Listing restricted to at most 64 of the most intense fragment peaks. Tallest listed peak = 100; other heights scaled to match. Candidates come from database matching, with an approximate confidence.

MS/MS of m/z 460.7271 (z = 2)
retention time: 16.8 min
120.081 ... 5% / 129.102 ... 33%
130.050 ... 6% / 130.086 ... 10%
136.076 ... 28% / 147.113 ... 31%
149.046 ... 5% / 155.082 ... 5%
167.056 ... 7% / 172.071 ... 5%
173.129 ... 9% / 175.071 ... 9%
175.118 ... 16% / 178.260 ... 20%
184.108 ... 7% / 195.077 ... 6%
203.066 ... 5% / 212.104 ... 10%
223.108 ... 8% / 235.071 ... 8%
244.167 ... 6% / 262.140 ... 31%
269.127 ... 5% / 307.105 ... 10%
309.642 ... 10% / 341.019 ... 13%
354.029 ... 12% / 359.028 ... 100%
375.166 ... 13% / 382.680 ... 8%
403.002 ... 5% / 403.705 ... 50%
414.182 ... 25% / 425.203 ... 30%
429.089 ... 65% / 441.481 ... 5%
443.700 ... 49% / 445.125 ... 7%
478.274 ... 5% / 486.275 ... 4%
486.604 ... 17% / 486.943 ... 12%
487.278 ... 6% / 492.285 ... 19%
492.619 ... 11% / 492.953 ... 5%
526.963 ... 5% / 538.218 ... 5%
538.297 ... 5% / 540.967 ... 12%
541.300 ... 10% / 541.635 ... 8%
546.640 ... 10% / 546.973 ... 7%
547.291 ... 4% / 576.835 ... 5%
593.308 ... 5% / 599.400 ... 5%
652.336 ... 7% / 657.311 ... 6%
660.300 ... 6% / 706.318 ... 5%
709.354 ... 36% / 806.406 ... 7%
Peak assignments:
y(1)	147.11
y(2)	262.14
y(3)	425.20
y(4)	538.30
y(5)	652.34
y(6)	709.35
y(7)	806.41
y(7)++	403.71
b(2)	212.10
b(3)	269.13
y(1)-H2O	129.10
y(1)-NH3	130.09
b(2)-NH3	195.08
a(2)	184.11
internal PGNLYD	660.30
imm Y	136.08
Best hit: NPGNLYDK
ID confidence: 0.99
Molecular formula: C40H61N11O14
Precursor error: -0.3 ppm
Cleavages seen: 7 of 7
Taxon: Mus musculus

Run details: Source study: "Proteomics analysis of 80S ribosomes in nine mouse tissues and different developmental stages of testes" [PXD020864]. In terms of species, the sample is from Mus musculus. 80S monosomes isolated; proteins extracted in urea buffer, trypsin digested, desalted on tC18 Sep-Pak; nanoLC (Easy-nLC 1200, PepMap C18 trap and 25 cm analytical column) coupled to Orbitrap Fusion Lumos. The proteins were cleaved with trypsin. Acquisition: HCD on Orbitrap Fusion Lumos.